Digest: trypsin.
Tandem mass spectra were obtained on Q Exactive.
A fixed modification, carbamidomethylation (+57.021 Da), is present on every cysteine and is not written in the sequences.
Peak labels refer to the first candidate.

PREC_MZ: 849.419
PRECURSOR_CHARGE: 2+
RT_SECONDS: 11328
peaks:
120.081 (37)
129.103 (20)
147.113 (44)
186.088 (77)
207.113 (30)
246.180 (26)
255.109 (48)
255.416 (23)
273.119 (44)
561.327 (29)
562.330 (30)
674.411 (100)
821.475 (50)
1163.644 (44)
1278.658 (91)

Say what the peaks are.
* 674.41 = y6
* 1278.66 = y11
* 186.09 = b2
* 821.48 = y7
* 255.11 = b3-H2O
* 1163.64 = y10
* 147.11 = y1
* 273.12 = b3
* 120.08 = imm. F
* 561.33 = y5
* 246.18 = y2
* 129.10 = y1-H2O

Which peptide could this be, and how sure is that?
ANSFDNDLFLDSIVK (99%)